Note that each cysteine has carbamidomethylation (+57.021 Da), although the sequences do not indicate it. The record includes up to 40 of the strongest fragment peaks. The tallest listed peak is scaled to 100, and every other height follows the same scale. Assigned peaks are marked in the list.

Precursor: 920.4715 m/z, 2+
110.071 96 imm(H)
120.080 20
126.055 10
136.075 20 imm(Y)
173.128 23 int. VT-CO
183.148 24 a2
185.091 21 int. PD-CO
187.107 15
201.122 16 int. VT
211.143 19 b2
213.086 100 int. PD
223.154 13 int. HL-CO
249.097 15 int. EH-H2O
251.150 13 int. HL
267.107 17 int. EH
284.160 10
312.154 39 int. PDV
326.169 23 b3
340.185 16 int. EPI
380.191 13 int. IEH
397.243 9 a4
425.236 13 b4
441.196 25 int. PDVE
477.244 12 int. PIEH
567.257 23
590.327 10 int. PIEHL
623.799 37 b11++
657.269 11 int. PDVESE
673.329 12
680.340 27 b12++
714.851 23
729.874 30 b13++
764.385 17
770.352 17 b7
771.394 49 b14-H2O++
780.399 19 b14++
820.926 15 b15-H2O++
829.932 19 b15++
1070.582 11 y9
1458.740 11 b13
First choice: IPDVESEPIEHLVTVY
Probability: 0.99
Modified residues: none
Chemical formula: C84H130N18O28
Monoisotopic mass: 1838.9302 Da
Mass error: -0.9 ppm
Explained intensity: 86%
Specificity: one end was not made by the enzyme
Residues the ladder does not order: I1-P2, E5-E7, P8-H11

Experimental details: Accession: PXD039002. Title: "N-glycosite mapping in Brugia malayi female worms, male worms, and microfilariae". Taxon: Brugia malayi. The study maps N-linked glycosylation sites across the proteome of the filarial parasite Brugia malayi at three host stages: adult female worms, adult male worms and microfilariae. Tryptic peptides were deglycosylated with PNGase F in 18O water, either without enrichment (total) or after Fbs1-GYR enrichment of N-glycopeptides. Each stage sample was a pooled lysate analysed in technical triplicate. Sample conditions: material: microfilariae; time: microfilariae; treatment: PNGase F deglycosylation in 18O water; extract: total tryptic peptides (no enrichment). Protein cleavage by trypsin. Recorded with HCD fragmentation (instrument: Q Exactive).